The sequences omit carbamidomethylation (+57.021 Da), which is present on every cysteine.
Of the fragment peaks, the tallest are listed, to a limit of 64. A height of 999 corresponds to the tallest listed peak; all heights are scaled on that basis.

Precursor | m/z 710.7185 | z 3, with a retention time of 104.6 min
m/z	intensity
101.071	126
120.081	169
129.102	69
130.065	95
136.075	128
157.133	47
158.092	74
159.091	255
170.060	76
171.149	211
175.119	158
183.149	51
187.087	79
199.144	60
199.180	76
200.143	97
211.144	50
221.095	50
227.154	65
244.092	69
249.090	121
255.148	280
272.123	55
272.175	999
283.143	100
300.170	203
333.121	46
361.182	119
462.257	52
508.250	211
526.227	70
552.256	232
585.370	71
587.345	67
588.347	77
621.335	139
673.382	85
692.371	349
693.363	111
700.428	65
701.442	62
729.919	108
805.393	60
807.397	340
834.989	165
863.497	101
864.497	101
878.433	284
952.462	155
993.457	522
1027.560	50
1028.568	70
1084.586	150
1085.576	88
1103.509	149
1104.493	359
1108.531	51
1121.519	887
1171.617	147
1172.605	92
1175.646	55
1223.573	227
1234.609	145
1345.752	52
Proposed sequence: NAM[Oxidation]EPILGLFNSNKPSLIR
Reliability: high, 90%
Alternatives: -
Molecular formula: C94H156N26O28S
Monoisotopic mass: 2129.1303 Da
Precursor mass error: +1.6 ppm
Backbone bonds with an ion: 7 of 18
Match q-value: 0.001
Observed mass: 2129.134 Da
Cleavage: one end was not made by the enzyme
Peak labels:
- 175.119: y1
- 585.370: y5
- 1175.646: y10
- 1345.752: y12
- 673.382: y12++
- 729.919: y13++
- 834.989: y15++
- 333.121: b3
- 158.092: a2
- 120.081: imm(F)

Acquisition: The protease here was trypsin. The experiment used HCD for fragmentation.